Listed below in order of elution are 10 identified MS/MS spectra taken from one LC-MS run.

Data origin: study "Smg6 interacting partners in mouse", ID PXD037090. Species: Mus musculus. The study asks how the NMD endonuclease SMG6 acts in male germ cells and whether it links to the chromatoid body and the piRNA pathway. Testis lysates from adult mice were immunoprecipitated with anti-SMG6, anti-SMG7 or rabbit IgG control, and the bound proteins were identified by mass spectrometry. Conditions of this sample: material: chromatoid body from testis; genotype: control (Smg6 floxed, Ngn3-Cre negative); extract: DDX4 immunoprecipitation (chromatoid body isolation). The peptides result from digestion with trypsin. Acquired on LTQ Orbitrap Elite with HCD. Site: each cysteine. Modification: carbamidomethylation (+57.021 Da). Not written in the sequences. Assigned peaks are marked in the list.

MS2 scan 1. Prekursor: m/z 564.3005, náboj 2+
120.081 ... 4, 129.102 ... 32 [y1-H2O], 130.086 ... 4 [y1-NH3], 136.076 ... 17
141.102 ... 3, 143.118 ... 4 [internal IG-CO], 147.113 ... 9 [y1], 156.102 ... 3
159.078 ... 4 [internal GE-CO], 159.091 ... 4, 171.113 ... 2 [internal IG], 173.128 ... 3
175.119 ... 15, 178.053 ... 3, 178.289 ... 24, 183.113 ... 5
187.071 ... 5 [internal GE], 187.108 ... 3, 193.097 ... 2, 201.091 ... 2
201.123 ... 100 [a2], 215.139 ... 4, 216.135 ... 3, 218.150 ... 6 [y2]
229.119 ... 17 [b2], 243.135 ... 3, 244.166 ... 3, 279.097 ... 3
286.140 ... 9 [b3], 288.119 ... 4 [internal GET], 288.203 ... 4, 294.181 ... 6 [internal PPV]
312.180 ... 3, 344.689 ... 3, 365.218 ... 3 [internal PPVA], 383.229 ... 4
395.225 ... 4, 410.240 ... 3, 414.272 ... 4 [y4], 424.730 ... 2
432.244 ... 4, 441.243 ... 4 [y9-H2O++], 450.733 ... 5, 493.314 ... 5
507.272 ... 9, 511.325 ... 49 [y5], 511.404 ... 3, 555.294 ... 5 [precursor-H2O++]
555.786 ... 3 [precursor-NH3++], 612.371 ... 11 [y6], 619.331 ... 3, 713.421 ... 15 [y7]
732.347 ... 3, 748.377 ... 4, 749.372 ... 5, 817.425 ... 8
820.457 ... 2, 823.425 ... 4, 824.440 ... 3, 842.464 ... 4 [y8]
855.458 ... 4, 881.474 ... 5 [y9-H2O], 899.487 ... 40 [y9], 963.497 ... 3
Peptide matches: {"DIGETTPPVAK": "99%"}
Molecular formula: C49H82N12O18
Precursor error: -0.5 ppm
Organism: Mus musculus
Neutral mass: 1126.586 Da

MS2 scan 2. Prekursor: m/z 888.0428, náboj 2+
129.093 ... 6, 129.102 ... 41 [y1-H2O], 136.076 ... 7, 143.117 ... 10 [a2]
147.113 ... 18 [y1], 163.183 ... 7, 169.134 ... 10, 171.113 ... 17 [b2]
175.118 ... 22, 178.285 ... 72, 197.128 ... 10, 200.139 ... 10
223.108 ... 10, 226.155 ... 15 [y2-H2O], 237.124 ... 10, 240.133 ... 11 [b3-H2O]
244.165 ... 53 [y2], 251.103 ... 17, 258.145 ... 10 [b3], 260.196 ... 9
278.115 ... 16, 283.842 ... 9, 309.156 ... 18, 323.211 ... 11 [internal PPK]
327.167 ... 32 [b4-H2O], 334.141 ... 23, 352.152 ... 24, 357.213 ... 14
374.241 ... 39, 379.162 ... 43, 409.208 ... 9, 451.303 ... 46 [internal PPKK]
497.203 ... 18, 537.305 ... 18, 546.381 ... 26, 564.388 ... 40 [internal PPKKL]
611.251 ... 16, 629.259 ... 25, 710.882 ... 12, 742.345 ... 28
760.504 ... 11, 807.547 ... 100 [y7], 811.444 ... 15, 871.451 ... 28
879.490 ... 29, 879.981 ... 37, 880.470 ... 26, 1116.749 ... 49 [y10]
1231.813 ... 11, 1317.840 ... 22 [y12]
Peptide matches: {"GLSSISNPVLPPKKLPK": "90%"}
Molecular formula: C82H143N21O22
Precursor error: -0.3 ppm
Organism: Mus musculus
Neutral mass: 1774.071 Da

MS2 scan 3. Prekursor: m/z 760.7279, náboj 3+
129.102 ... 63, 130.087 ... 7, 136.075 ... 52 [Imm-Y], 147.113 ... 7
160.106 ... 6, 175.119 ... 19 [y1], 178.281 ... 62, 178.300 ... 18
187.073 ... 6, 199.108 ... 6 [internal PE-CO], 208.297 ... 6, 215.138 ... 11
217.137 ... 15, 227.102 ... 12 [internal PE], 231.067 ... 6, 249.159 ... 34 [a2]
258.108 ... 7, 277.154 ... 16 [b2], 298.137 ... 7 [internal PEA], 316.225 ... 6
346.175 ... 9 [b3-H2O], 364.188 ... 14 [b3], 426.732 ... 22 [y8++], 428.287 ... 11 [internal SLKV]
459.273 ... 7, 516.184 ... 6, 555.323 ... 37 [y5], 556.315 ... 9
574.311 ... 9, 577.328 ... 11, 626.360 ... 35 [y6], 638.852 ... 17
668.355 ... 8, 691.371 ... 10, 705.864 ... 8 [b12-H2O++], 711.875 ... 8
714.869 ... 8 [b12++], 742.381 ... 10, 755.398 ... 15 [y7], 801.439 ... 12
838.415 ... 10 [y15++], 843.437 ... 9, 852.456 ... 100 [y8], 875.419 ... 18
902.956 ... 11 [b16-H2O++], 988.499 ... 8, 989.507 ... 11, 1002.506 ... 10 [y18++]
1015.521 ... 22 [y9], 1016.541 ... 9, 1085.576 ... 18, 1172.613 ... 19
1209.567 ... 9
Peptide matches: {"IYSLKVECGSKYPEAPPSVR": "90%"}
Molecular formula: C102H162N26O31S
Precursor error: -0.1 ppm
Organism: Mus musculus
Neutral mass: 2279.162 Da

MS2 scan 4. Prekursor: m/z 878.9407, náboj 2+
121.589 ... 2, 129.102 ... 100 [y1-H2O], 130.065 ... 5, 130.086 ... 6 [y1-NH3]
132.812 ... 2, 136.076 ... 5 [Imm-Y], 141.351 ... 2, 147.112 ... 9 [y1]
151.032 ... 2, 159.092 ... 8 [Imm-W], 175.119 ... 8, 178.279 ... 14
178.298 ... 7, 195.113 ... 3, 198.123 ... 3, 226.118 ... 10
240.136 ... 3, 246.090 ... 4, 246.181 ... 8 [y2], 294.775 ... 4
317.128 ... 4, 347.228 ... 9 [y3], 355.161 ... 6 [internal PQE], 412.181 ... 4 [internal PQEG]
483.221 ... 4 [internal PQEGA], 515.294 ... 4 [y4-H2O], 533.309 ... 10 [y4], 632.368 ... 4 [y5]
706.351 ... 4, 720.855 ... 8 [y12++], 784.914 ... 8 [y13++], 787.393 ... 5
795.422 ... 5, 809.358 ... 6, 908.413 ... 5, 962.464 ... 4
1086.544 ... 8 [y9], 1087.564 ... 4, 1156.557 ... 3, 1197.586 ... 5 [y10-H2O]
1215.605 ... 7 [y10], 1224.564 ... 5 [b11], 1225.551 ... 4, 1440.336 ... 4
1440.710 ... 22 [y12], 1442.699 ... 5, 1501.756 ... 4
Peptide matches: {"GMKPQEGAYYVWTVK": "99%"}
Molecular formula: C82H121N19O22S
Precursor error: +0.8 ppm
Organism: Mus musculus
Neutral mass: 1755.867 Da

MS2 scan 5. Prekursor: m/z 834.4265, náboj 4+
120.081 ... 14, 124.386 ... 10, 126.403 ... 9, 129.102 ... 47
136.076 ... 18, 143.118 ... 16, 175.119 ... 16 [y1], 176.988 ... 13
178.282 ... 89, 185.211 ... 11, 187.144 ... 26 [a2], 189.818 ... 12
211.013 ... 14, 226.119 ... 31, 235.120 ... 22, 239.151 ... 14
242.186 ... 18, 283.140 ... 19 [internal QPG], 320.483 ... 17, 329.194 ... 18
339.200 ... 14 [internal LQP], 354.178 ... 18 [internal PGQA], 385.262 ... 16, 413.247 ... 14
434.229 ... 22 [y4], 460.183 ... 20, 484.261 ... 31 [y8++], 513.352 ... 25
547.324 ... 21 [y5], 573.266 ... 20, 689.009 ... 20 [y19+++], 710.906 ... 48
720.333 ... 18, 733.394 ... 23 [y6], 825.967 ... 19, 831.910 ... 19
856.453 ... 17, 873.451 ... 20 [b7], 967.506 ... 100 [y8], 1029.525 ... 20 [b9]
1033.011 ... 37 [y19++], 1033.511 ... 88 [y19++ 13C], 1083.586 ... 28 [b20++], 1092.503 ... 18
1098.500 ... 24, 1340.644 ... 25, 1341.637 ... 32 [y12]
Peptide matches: {"TLKCELQVGLQPGQAEQLTASDPHWLTTGR": "90%"}
Molecular formula: C144H232N42O47S
Precursor error: -0.2 ppm
Organism: Mus musculus
Neutral mass: 3333.677 Da

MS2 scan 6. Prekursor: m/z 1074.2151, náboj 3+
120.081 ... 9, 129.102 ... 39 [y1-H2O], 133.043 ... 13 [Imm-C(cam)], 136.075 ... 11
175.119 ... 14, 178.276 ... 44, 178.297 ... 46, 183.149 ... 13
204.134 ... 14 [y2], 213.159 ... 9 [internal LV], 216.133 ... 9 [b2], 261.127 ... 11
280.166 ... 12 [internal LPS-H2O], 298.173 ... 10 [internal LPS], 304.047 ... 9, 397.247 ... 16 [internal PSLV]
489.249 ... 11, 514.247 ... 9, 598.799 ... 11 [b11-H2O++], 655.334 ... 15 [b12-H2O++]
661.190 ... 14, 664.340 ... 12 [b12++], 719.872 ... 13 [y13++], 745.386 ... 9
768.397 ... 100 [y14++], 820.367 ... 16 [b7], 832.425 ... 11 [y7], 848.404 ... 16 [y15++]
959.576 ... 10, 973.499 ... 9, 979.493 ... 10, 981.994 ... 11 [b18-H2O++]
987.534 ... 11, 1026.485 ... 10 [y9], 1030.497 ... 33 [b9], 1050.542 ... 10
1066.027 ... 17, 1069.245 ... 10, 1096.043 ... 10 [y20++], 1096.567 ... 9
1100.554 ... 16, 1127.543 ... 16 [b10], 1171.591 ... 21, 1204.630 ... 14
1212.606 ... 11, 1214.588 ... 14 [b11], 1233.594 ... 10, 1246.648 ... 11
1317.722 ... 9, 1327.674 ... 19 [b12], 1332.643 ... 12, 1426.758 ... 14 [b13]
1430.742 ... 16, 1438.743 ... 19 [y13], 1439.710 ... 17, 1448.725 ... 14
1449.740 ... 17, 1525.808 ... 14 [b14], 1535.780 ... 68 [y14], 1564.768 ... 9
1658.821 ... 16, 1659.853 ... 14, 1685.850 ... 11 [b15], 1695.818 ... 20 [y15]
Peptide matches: {"SKLAECMPLPSLVVCPPTLTGHWVDEVGK": "90%"}
Molecular formula: C143H230N36O42S3
Precursor error: +3.2 ppm
Organism: Mus musculus
Neutral mass: 3219.623 Da

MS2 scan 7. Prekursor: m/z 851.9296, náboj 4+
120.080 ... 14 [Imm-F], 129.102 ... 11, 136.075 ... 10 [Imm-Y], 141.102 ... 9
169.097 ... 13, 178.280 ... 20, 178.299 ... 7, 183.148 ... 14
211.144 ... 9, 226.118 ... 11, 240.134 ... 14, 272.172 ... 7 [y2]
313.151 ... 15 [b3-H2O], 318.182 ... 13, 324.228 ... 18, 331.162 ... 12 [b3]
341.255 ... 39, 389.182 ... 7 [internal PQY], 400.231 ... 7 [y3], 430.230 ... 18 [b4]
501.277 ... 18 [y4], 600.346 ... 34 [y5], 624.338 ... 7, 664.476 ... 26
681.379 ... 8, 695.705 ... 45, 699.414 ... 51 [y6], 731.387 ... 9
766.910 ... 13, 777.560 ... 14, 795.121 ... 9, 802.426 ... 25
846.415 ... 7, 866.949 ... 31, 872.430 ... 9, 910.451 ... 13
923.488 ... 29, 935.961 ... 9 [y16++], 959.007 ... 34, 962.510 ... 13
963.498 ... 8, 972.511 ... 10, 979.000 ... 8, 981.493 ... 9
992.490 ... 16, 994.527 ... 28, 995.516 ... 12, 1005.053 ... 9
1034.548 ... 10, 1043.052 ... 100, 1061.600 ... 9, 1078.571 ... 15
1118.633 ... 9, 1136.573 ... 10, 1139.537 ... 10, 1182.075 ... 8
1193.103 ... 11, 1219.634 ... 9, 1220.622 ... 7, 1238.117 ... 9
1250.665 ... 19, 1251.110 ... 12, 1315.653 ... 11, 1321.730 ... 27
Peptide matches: {"TTQVPQYILDDFIQNDRAAECNIVVTQPR": "90%"}
Molecular formula: C147H234N42O49S
Precursor error: +1.8 ppm
Organism: Mus musculus
Neutral mass: 3403.689 Da

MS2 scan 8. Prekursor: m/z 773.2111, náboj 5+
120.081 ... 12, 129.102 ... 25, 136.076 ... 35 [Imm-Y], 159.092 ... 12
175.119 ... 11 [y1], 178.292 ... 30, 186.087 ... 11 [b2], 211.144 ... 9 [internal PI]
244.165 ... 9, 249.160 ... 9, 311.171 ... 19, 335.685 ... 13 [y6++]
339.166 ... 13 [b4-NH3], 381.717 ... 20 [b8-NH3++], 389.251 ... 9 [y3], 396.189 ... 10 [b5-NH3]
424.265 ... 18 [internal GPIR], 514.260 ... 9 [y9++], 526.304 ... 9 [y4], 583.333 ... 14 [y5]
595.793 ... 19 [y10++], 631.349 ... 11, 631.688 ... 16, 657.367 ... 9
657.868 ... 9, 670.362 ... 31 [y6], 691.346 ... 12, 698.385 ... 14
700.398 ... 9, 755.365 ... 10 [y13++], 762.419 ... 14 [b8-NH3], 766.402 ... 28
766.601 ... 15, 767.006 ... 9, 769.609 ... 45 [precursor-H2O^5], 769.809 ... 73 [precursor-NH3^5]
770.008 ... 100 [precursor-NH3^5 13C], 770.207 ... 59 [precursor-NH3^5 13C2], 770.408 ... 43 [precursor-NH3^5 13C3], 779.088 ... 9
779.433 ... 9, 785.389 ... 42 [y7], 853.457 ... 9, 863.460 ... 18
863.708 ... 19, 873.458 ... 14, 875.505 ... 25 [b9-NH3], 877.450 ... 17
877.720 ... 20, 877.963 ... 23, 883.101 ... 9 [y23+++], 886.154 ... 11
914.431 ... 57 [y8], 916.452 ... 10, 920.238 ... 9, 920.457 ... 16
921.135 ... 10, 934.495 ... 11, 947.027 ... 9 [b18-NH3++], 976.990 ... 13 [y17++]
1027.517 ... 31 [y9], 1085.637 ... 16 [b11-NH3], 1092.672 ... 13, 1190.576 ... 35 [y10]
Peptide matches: {"QGGLGPIRIPLLSDLNHQISKDYGVYLEDSGHTLR": "90%"}
Molecular formula: C171H273N49O53
Precursor error: +0.5 ppm
Organism: Mus musculus
Neutral mass: 3861.019 Da

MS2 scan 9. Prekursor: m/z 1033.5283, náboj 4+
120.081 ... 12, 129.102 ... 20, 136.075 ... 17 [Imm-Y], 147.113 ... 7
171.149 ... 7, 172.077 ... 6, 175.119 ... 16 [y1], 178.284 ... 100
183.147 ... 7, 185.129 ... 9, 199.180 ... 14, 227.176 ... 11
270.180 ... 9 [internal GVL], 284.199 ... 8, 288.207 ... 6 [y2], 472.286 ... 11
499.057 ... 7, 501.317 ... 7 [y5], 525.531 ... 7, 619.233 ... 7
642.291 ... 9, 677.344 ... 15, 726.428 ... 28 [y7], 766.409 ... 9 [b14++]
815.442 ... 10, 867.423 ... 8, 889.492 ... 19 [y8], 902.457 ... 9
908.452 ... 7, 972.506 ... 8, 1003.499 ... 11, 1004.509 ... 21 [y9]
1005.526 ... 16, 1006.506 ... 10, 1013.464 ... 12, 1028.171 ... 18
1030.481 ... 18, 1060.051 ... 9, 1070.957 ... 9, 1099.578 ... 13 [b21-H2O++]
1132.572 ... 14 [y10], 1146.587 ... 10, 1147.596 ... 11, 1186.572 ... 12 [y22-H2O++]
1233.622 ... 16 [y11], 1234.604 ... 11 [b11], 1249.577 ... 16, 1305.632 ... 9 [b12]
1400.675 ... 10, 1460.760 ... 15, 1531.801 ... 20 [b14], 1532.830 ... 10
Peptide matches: {"NSDLSPELLHQALLPLTSDNGPLTLEETQDYPQGGVLR": "90%"}
Molecular formula: C180H288N48O63
Precursor error: +0.8 ppm
Organism: Mus musculus
Neutral mass: 4130.084 Da

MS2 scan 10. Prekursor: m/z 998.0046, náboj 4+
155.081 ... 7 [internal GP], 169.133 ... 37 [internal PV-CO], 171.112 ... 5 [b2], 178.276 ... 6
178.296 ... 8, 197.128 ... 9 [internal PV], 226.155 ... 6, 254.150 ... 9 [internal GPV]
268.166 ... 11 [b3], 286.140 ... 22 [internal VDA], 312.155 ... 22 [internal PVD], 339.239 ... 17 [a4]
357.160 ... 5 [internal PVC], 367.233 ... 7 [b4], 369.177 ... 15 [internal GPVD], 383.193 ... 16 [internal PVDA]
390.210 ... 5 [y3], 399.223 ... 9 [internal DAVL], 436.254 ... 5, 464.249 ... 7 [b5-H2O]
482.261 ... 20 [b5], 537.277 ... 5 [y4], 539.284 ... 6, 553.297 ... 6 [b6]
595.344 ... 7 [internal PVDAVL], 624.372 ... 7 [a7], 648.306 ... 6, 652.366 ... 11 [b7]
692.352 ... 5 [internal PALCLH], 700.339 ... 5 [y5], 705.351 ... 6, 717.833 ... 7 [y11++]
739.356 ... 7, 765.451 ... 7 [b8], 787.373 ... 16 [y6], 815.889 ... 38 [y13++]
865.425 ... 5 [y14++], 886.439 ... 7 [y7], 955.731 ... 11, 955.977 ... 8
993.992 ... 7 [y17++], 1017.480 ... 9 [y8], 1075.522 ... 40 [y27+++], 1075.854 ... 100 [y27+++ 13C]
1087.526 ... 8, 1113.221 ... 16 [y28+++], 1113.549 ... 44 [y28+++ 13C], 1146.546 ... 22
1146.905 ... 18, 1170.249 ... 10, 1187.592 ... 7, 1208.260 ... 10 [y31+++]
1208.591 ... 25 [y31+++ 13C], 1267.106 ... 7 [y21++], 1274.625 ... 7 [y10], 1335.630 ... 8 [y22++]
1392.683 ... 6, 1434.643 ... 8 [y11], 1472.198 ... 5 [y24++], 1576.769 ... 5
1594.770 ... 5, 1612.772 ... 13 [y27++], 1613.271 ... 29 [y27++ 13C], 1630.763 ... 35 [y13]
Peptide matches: {"LGPVDAVLPALCLHCSLWGLSVPVCKEMVSYFSQR": "99%"}
Molecular formula: C179H282N46O49S4
Precursor error: +0.5 ppm
Organism: Mus musculus
Neutral mass: 3987.989 Da